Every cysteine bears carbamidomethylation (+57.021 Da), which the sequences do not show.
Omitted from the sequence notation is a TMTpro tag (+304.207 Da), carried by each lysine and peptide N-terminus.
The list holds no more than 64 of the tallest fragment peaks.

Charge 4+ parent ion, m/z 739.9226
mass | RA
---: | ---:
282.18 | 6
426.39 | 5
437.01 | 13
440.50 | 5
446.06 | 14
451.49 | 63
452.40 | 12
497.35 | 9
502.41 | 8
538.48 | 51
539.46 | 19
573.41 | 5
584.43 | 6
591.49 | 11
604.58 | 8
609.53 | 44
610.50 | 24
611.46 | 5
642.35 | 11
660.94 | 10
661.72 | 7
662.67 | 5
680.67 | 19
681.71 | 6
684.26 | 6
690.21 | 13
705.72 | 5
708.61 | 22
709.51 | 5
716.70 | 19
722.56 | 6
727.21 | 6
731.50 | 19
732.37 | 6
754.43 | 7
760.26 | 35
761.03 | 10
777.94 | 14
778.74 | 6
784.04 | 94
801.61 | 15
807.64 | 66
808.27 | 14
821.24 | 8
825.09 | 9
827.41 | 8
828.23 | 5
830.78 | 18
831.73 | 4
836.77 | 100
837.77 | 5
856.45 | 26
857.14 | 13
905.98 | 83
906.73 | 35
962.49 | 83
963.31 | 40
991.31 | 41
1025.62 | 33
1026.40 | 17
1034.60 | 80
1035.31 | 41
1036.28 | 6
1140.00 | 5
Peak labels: y1 +K 451.49 | y2 +S 538.48 | y3 +A 609.53 | y4 +A 680.67 | y6²⁺ +PL 446.06 | y8 +GS 1034.60 | y13²⁺ 777.94 | b14²⁺ 856.45 | b15²⁺ +V 905.98 | b16²⁺ +L 962.49 | y3-H2O 591.49 | y1 M+1 452.40 | y2 M+1 539.46 | y4 M+1 681.71
Candidate sequences:
* N(deam)GVALTALDQDHVAVLGSPLAASK - high, 90%
Calculated monoisotopic mass: 2955.6526 Da | Precursor mass error: +2.9 ppm | Intensity explained: 38% | Cleavages seen: 9 of 23 | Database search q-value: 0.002 | From protein: Nucleolar protein 11 (NOL11, Q9H8H0) | Organism: Homo sapiens | Measured neutral mass: 2955.661 Da | Order not shown by the fragments: N1-D11, H12-A14, G17-S18, P19-L20

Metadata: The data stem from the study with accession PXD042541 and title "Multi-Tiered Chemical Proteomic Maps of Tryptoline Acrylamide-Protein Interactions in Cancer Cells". The specimen is from Homo sapiens. Sample conditions: strain: Ramos; material: cells. The protease used was trypsin. Fragment ions were generated by CID. Expect fragment mass errors of up to 0.5 m/z.